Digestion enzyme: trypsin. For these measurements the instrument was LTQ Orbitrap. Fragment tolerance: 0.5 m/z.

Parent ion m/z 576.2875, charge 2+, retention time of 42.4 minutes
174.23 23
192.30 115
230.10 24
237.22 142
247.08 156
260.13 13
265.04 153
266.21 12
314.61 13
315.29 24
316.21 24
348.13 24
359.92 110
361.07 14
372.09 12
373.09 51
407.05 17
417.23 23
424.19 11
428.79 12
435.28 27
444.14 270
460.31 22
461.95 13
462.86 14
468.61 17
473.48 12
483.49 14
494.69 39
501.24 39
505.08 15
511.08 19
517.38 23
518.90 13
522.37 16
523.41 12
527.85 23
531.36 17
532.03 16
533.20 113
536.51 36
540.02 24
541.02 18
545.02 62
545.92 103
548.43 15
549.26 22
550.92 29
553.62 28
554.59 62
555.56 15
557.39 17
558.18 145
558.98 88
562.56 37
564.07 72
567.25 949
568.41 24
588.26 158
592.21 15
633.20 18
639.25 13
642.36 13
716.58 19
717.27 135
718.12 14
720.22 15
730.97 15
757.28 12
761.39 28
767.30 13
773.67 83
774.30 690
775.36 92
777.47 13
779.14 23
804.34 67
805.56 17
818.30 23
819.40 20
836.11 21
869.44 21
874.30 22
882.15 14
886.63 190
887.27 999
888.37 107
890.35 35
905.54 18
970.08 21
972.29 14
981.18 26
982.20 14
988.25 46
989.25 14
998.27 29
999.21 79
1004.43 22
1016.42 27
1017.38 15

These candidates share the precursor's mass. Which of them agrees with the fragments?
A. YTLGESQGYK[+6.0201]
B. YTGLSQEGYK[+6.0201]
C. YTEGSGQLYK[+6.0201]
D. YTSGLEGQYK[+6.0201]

YTLGESQGYK[+6.0201] (A).

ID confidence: 99%
Peak assignments:
  247.08 b2-H2O+
  265.04 b2+
  316.21 y2+
  373.09 y3+
  417.23 b4-H2O+
  444.14 y8++
  494.69 y9++
  501.24 y4+
  564.07 b5+
  567.25 prec-H2O++
  588.26 y5+
  717.27 y6+
  718.12 y6+ M+1
  761.39 b7-H2O+
  774.30 y7+
  775.36 y7+ M+1
  779.14 b7+
  818.30 b8-H2O+
  869.44 y8-H2O+
  887.27 y8+
  888.37 y8+ M+1
  999.21 b9+